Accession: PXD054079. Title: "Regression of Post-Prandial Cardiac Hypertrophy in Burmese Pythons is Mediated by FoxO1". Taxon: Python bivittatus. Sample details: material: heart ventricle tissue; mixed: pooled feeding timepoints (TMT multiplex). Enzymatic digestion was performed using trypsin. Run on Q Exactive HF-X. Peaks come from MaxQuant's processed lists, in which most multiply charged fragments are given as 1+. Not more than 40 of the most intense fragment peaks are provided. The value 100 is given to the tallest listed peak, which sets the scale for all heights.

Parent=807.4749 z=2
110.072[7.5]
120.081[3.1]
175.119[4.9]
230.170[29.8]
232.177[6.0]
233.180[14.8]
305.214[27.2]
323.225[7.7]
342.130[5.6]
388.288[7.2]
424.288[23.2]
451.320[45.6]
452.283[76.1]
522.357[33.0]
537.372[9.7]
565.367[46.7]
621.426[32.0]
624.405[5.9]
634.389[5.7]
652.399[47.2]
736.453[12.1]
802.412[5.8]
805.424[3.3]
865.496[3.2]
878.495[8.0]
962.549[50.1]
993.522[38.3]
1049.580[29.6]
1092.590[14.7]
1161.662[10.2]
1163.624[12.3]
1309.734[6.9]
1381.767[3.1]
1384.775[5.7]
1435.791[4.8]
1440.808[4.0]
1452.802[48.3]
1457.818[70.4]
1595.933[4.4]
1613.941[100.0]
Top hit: [TMTpro]-FISPEDVAK[TMTpro]
Assignment confidence: confident, 99%
Modified residues: a TMTpro tag on the N-terminus and a TMTpro tag on K9 | Chemical formula: C62[13C]14H122N12[15N]4O21 | Theoretical neutral mass: 1612.9322 Da | Bonds covered: 8 of 8 | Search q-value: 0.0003 | Source protein: Heat shock 70 kDa protein 14 (HSPA14, A0A9F2QXL0) | Location: 106-114 | Measured neutral mass: 1612.935 Da
Identified fragments: 1613.941 parent, 452.283 b1, 962.549 y6, 652.399 b3, 565.367 b2, 451.320 y1, 993.522 b6, 522.357 y2, 621.426 y3, 1049.580 y7, 305.214 tag ion, 424.288 a1, 1092.590 b7, 1163.624 b8, 736.453 y4, 537.372 a2, 878.495 b5, 624.405 a3, 634.389 b3-H2O, 342.130 int. PED, 865.496 y5, 120.081 imm(F)